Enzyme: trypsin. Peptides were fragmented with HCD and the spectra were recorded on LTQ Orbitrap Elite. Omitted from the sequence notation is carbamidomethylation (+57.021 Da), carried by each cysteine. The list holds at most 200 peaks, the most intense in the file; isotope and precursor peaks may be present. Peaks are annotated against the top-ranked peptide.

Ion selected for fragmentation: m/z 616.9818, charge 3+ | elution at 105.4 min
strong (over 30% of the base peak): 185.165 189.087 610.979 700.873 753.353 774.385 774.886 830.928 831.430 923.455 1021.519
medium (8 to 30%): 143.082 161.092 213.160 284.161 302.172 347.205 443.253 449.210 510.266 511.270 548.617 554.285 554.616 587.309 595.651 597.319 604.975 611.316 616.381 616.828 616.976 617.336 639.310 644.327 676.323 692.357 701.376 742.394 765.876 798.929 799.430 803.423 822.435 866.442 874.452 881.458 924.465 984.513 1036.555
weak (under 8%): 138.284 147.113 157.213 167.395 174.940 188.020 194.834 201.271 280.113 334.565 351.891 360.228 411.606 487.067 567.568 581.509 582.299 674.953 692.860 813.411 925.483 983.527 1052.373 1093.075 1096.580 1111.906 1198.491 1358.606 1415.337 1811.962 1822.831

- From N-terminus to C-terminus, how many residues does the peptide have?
  Length: 16 residues.

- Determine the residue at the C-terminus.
  R = arginine.

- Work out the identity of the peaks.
  347.205 (y3 +ATR) | 510.266 (y4 +Y) | 639.310 (y5 +E) | 753.353 (y6 +N) | 866.442 (y7 +L) | 923.455 (y8 +G) | 1036.555 (y9 +L) | 587.309 (y10^2+ +H) | 644.327 (y11^2+ +N) | 700.873 (y12^2+ +L) | 774.385 (y13^2+ +M(ox)) | 830.928 (y14^2+ +L) | 554.285 (y14^3+) | 881.458 (y15^2+ +T) | 189.087 (b2 +ST) | 302.172 (b3 +L) | 449.210 (b4 +M(ox)) | 676.323 (b6 +LN) | 1096.580 (b10) | 692.357 (y12-NH3^2+) | 765.876 (y13-NH3^2+) | 798.929 (y14-CH4SO^2+) | 284.161 (b3-H2O) | 161.092 (a2) | 595.651 (prec-CH4SO^3+) | 610.979 (prec-H2O^3+) | 554.616 (y14^3+ isotope) | 611.316 (prec-H2O^3+ isotope) | 692.860 (y12-NH3^2+ isotope) | 701.376 (y12^2+ isotope) | 774.886 (y13^2+ isotope) | 799.430 (y14-CH4SO^2+ isotope) | 831.430 (y14^2+ isotope) | 924.465 (y8 isotope)

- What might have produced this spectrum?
  STLM(ox)LNHLGLNEYATR [very high]